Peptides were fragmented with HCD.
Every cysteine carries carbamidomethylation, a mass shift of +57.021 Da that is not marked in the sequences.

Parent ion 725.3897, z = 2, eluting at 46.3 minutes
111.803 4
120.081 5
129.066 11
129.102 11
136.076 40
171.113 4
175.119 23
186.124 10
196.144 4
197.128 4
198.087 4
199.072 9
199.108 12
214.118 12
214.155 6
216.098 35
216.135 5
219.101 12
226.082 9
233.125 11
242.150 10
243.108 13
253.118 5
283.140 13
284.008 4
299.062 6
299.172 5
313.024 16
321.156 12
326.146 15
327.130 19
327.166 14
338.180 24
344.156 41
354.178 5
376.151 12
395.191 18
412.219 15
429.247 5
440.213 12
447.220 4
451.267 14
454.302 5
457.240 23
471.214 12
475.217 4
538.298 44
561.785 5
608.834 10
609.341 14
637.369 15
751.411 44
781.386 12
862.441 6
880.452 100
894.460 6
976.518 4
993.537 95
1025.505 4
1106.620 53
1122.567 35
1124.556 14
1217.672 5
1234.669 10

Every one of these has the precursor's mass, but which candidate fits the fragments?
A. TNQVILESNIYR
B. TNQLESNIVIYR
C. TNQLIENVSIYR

TNQLIENVSIYR, listed as C.

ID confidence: 0.99
Matched peaks: immonium Y at 136.08, y(1) at 175.12, internal NV-CO at 186.12, b(2)-H2O at 198.09, b(2)-NH3 at 199.07, internal NV at 214.12, internal QL-CO at 214.16, b(2) at 216.10, internal QL at 242.15, internal NQ at 243.11, y(2)-NH3 at 321.16, b(3)-H2O at 326.15, b(3)-NH3 at 327.13, y(2) at 338.18, b(3) at 344.16, a(4) at 429.25, b(4)-NH3 at 440.21, y(3) at 451.27, b(4) at 457.24, y(4) at 538.30, y(10)-H2O^2 at 608.83, y(10)-H2O^2 13C at 609.34, y(5) at 637.37, y(6) at 751.41, y(7)-H2O at 862.44, y(7) at 880.45, b(8)-H2O at 894.46, y(8)-NH3 at 976.52, y(8) at 993.54, y(9) at 1106.62, y(10) at 1234.67